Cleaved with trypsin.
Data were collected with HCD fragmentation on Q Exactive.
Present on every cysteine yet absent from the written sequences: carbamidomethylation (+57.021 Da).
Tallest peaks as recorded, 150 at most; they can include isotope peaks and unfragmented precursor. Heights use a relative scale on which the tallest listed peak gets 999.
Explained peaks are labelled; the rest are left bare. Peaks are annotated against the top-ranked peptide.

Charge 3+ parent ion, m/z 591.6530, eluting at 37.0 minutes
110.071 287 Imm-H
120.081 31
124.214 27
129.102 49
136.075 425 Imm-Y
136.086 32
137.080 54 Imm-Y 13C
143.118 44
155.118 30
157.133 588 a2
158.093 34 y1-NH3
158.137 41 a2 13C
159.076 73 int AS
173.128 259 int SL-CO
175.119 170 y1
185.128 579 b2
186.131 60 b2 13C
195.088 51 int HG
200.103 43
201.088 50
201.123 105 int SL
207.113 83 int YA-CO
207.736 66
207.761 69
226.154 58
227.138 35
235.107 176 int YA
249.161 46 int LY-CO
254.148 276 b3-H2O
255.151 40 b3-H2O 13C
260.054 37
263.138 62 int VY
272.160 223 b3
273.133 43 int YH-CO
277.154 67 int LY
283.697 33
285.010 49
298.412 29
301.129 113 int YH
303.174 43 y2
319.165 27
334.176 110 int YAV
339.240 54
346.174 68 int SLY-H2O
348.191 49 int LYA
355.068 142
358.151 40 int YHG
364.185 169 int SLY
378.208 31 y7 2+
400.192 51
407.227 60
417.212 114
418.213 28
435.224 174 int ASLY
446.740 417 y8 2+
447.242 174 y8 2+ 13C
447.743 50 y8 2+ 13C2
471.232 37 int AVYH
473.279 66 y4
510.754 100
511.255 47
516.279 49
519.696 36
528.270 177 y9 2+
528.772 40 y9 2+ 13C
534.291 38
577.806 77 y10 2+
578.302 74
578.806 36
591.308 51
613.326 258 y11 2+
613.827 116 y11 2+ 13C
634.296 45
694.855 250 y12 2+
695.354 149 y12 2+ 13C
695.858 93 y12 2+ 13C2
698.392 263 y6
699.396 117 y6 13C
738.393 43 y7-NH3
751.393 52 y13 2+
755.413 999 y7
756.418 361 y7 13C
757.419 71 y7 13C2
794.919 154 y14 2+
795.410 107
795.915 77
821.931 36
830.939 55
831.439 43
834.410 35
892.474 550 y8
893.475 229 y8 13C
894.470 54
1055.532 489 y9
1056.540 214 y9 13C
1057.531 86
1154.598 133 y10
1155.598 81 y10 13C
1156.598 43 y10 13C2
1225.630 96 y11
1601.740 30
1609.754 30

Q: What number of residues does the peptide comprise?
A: It contains 16 residues.

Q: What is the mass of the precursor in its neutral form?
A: (m/z − 1.00728) × 3 = 1771.937 Da.

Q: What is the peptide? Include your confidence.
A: IASLYAVYHGPQGLQR
How sure: near certain, 99%

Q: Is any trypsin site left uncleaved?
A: None present.

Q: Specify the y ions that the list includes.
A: y1, y2, y4, y6, y7, y8, y9, y10, y11, y12, y13 and y14.

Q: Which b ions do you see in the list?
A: b2 and b3.